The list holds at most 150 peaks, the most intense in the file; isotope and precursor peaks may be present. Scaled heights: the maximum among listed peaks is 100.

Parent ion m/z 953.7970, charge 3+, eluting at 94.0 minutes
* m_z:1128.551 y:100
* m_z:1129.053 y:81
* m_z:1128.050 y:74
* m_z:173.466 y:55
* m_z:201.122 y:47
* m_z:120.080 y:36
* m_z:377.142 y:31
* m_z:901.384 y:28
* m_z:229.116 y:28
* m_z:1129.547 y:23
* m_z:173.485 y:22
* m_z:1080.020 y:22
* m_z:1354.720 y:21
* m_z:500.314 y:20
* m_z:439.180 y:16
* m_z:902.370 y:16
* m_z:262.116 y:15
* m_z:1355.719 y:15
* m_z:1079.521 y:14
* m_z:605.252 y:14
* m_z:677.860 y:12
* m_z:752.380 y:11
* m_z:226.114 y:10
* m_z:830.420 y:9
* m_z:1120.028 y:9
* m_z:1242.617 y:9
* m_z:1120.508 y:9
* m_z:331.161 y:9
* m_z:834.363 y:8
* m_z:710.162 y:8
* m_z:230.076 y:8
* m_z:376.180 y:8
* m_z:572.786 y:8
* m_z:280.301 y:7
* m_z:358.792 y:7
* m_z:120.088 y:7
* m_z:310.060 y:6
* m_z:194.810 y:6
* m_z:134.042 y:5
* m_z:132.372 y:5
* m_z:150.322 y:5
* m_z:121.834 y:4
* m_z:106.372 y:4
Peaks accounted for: y4+ 500.31 | y7+ 830.42 | y10++ 572.79 | y12+ 1354.72 | y12++ 677.86 | y19++ 1079.52 | y20++ 1128.05 | b2+ 229.12 | b3+ 376.18 | b5+ 605.25 | a2+ 201.12 | PQ internal 226.11 | ND internal 230.08 | FN internal 262.12 | FND internal 377.14 | DPPE internal 439.18 | immonium F 120.08 | y19++ isotope 1080.02 | y20++ isotope 1128.55 | y20++ 2nd isotope 1129.05 | y20++ 3rd isotope 1129.55 | y12+ isotope 1355.72
Match: DIFNDPPEDIFSDPLSNINSEPQKK
Estimated confidence: 0.90
Mass error: +2.8 ppm
Explained intensity: 72%
Neutral mass: 2858.369 Da
Residues the ladder does not order: D1-I2, N4-D5, P7-D13, P14-L15, S16-I18, N19-E21, P22-K25

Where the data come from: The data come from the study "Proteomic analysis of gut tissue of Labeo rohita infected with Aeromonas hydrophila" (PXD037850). The origin of the sample is Labeo rohita. Experimental condition: material: intestine tissue; treatment: vehicle (PBS injection); time: 48 hours post infection. Proteolytic enzyme: trypsin. Which instrument and fragmentation? Orbitrap Fusion and HCD.